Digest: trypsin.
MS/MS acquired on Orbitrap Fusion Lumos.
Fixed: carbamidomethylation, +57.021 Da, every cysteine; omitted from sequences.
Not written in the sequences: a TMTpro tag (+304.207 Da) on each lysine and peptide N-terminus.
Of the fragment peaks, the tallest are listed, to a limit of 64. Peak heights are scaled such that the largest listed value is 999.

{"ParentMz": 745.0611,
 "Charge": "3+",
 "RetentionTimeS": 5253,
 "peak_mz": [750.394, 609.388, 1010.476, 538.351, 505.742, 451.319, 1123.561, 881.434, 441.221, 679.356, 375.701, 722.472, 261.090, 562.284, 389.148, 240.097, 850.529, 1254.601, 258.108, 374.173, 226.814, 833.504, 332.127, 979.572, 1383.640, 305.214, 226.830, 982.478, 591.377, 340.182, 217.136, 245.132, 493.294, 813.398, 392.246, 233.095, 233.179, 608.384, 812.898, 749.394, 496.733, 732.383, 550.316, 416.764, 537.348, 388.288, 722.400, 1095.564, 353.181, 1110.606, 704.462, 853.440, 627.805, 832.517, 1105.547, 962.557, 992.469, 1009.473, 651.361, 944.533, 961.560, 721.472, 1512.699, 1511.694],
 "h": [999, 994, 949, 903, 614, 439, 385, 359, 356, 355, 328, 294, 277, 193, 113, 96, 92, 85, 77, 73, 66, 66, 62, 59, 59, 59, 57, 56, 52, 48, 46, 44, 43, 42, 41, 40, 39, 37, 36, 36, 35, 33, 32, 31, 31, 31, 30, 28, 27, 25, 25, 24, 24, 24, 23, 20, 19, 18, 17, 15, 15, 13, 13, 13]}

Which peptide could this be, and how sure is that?
STGEAMELMEQLASK (confidence 99%)

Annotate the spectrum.
LM-CO internal = 217.136 | ME-CO internal = 233.095 | EQ-H2O internal = 240.097 | LM internal = 245.132 | EQ internal = 258.108 | ME internal = 261.090 | whole tag = 305.214 | EAM internal = 332.127 | MEL internal = 374.173 | MEQ internal = 389.148 | b1 = 392.246 | y5-H2O(2+) = 416.764 | y1 = 451.319 | b2 = 493.294 | y2 = 538.351 | b3 = 550.316 | y3-H2O = 591.377 | y3 = 609.388 | a4 = 651.361 | b4 = 679.356 | y4-H2O = 704.462 | a5 = 722.400 | y4 = 722.472 | b5-H2O = 732.383 | b5 = 750.394 | y5-H2O = 832.517 | y5-NH3 = 833.504 | y5 = 850.529 | a6 = 853.440 | b6 = 881.434 | y6-H2O = 961.560 | y6 = 979.572 | a7 = 982.478 | b7-H2O = 992.469 | b7 = 1010.476 | a8 = 1095.564 | b8-H2O = 1105.547 | y7 = 1110.606 | b8 = 1123.561 | b9 = 1254.601 | b10 = 1383.640 | b11 = 1511.694 | b11 13C = 1512.699